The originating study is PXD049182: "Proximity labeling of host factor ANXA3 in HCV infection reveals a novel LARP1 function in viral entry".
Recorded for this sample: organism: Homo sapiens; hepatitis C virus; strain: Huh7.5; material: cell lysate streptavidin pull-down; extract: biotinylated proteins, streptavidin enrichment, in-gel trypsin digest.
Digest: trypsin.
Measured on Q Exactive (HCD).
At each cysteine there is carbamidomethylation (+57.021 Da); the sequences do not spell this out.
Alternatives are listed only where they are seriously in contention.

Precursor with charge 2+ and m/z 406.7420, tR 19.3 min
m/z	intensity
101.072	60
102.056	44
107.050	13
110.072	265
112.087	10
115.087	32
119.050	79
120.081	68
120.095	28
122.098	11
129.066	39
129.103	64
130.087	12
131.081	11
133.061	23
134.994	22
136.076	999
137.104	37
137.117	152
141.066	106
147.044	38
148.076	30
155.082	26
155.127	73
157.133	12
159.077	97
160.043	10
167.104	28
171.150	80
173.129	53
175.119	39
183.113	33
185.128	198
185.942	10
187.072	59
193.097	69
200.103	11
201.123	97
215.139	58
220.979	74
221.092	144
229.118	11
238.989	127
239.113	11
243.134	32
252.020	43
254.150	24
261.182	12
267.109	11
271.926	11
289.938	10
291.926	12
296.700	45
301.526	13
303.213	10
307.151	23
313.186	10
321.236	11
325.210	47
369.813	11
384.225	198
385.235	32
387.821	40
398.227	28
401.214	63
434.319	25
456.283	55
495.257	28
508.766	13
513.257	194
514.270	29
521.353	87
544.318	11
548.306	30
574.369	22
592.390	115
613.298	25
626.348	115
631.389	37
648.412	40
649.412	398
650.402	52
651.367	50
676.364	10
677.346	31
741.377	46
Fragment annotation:
Y immonium	136.076
y1-H2O	137.117
y1	155.127
a2	193.097
b2	221.092
y4²⁺	261.182
y5²⁺	296.700
y2	321.236
y6²⁺	325.210
parent-NH3²⁺	398.227
y3	434.319
y4	521.353
y5	592.390
y6	649.412
Peptide candidates:
  YGASLR[+10.0083]K[+8.0142] [0.99]
Molecular formula: C23[13C]12H59N5[15N]6O10; Monoisotopic mass: 811.4671 Da; Matched intensity: 40%; Bond coverage: 6 of 6; Precursor neutral mass: 811.469 Da; Residues whose order the peaks leave open: none